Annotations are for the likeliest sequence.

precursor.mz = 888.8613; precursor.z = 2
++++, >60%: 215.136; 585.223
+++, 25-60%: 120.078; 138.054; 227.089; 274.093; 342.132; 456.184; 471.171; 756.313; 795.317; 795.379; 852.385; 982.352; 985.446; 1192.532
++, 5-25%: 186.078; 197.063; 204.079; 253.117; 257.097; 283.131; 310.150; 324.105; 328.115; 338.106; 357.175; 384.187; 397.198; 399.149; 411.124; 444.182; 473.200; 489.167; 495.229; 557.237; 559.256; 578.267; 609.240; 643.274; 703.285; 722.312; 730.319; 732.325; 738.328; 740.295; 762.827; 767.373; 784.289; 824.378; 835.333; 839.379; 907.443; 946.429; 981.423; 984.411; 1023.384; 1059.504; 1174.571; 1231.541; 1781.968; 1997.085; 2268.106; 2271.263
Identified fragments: {"imm. F": 120.078, "y2": 253.117, "PED internal": 342.132, "b4": 456.184, "PEDE internal": 471.171, "b5": 585.223, "a7": 767.373, "b7": 795.379, "a8": 824.378, "b8-NH3": 835.333, "b8": 852.385, "y9": 982.352, "y11": 1192.532}
Top candidate: NPEDEPLGPEDEDSFS (fairly confident, 90%)
Modifications: none
Theoretical neutral mass: 1775.7010 Da
Intensity explained: 31%
Cleavages seen: 5 of 15
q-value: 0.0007
Protein: B-lymphocyte antigen CD19 (CD19, P15391)
Protein positions: 441-456
Measured neutral mass: 1775.708 Da
Order taken from the database: N1-D4, P6-L7, P9-S14, F15-S16

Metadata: Sample: Homo sapiens. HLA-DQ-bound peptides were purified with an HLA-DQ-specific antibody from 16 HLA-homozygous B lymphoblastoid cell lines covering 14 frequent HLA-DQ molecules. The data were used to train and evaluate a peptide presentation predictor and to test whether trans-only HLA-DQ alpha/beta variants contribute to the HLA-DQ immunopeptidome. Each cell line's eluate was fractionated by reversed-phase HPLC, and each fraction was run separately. Sample details: run type: fraction series; strain: IHW09031; material: HLA-homozygous B lymphoblastoid cells; medium: RPMI with 15% fetal bovine serum and sodium pyruvate; extract: HLA-DQ-bound peptides (SPVL3 antibody affinity eluate); fraction: RP-HPLC fraction 20. Undigested sample; no protease applied. Tandem mass spectra were obtained on TripleTOF 5600.